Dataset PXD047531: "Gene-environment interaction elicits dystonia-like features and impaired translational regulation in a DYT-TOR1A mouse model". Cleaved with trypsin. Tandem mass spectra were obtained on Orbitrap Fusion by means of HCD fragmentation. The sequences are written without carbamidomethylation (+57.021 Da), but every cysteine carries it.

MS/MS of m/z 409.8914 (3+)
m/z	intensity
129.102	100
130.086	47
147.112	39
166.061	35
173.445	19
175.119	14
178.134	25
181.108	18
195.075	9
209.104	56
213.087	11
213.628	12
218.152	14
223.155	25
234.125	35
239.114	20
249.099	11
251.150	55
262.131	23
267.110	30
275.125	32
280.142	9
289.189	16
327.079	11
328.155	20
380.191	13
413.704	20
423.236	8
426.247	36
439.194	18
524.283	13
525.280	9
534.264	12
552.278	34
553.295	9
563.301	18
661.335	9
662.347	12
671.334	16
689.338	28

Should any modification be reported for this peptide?
No modification to report.

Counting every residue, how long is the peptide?
11 amino acid residues.

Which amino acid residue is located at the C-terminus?
Lysine, symbol K.

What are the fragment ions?
129.10 → y1-H2O
251.15 → b2
130.09 → y1-NH3
147.11 → y1
426.25 → y4
552.28 → b5
223.16 → a2
439.19 → int. HETA
563.30 → y5
289.19 → y3
218.15 → y2
524.28 → a5
380.19 → b3
534.26 → b5-H2O
213.63 → y4 2+
280.14 → int. HAA
423.24 → int. TALH

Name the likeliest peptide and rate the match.
LHETALHHAAK
Assignment confidence: 0.99

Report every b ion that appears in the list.
b2, b3 and b5.

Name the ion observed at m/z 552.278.
mz=552.278; ion=b5; description=the first 5 residues (LHETA), charge 1+

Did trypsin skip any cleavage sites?
None.

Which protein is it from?
Ankyrin repeat and SOCS box protein 13 (Asb13, Q8VBX0), residues 181 to 191.